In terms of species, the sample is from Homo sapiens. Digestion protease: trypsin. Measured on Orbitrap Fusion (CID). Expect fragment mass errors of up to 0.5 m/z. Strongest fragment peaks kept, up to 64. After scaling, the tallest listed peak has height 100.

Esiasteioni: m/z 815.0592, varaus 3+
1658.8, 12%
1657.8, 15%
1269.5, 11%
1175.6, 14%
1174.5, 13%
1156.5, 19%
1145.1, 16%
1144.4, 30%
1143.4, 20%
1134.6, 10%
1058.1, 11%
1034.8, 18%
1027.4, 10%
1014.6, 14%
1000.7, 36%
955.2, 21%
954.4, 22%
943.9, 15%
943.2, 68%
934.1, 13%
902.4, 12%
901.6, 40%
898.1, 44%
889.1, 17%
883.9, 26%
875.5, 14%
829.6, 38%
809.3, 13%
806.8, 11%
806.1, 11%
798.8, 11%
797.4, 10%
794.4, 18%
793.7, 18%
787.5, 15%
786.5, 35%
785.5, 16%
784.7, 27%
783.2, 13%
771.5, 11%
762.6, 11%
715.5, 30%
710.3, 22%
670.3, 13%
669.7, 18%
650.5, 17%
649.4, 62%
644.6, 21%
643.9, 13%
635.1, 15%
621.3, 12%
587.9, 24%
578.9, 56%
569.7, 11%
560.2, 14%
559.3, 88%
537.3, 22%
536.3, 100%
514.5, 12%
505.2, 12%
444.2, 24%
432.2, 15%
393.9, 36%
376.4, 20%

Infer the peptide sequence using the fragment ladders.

Charge 3+ and m/z 815.0592 put the neutral mass of the precursor at 2442.156 Da.

Stepping through the y ions from the C-terminus, beginning from water plus a proton (19.018):
y1 376.4: +357.4 = K(+229.16)
y2 536.3: +159.9 = C(+57.02)
y3 649.4: +113.1 = L/I
y4 786.5: +137.1 = H
y5 901.6: +115.1 = D
y6 1014.6: +113.0 = L/I
y7 1174.5: +159.9 = C(+57.02)
From the last y ion to the intact peptide (MH+): 1268.7 = a gap that this step does not resolve

We read the b series from the N-terminus, starting from a proton (1.007):
b2 444.2: +443.2 = a gap consistent with D + V, or L/I + T, after taking off the terminal +229.16
b3 559.3: +115.1 = D
b(n) 1027.4: +468.1 = a gap that this step does not resolve
b(n) 1156.5: +129.1 = E
b(n) 1269.5: +113.0 = L/I
b(n) 1657.8: +388.3 = a gap that this step does not resolve

What the steps support is [443.2 Da]D[468.1 Da]ELC[Carbamidomethyl]LDHLC[Carbamidomethyl]K[TMT6plex]; they leave the rest open. Each L may be isoleucine.

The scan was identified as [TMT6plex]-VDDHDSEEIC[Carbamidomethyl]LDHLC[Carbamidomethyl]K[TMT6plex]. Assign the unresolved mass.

- [TMT6plex]-VD: calculated 443.258, observed 443.2
- HDSE: calculated 468.160, observed 468.1
Whole peptide: calculated 2442.156 Da, measured 2442.156.

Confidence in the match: 99%
Ions assigned:
376.4 → y1
393.9 → y4^2
444.2 → b2
514.5 → b7^2
536.3 → y2
537.3 → y2+i
559.3 → b3
560.2 → b3+i
569.7 → b8-18^2
578.9 → b8^2
587.9 → y7^2
644.6 → y8^2
649.4 → y3
650.5 → y3+i
715.5 → b10^2
786.5 → y4
787.5 → y4+i
809.3 → p-18^3
829.6 → b12^2
889.1 → b13-18^2
898.1 → b13^2
901.6 → y5
902.4 → y5+i
934.1 → y13-18^2
943.2 → y13^2
954.4 → b14^2
1000.7 → y14^2
1014.6 → y6
1027.4 → b7
1034.8 → b15^2
1058.1 → y15^2
1156.5 → b8
1174.5 → y7
1269.5 → b9
1657.8 → b12
1658.8 → b12+i